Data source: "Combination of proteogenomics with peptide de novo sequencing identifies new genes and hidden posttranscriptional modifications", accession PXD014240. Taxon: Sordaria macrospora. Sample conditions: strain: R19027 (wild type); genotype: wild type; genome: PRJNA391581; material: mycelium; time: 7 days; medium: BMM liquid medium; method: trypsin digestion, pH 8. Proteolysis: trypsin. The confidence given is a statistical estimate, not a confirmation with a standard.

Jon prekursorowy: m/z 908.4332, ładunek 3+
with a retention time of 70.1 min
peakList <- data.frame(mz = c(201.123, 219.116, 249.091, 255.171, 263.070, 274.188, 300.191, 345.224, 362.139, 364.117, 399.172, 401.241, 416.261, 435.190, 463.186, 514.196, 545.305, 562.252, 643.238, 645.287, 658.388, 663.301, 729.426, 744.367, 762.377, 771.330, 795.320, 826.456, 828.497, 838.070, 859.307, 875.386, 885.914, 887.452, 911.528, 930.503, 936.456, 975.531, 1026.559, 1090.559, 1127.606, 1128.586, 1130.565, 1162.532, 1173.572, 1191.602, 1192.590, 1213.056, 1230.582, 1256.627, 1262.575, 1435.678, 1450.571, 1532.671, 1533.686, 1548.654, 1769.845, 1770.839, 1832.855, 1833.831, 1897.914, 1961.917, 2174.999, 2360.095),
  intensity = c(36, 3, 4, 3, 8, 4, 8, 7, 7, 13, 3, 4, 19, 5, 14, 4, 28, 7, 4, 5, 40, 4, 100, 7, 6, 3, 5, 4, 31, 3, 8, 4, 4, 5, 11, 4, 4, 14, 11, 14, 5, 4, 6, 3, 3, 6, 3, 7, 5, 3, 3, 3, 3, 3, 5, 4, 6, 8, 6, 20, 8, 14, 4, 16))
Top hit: SIVTM(ox)DVKPWDDETDM(ox)VALEAAVR 0.99
Mods: oxidation on M5 and oxidation on M16
Theoretical neutral mass: 2722.2830 Da
Explained intensity: 79%
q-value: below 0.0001
From protein: Elongation factor 1-beta (SMACR_07431, A0A8S8ZQ80)
Protein positions: 145-168
Neutral mass: 2722.278 Da
Order not fixed by the main ion series: S1-I2, M5-D6, P9-D11, D12-E13, V23-R24
Peak identities: {"b2": 201.12, "internal TM(ox)": 249.09, "internal M(ox)D": 263.07, "y2": 274.19, "b3": 300.19, "y3": 345.22, "internal M(ox)DV": 362.14, "internal TM(ox)D": 364.12, "b4": 401.24, "y4": 416.26, "internal VTM(ox)D": 463.19, "internal PWDD": 514.20, "y5": 545.31, "internal PWDDE": 643.24, "b6-H2O": 645.29, "y6": 658.39, "b6": 663.30, "y7": 729.43, "b7-H2O": 744.37, "b7": 762.38, "y8": 828.50, "y9-CH4SO": 911.53, "y9": 975.53, "y10-CH4SO": 1026.56, "y10": 1090.56, "y11-CH4SO": 1127.61, "y11": 1191.60, "y13": 1435.68, "y14-NH3": 1533.69, "y16-CH4SO": 1769.85, "y16-CH4SO isotope": 1770.84, "y16": 1833.83, "y17": 1961.92, "y21-CH4SO": 2360.10}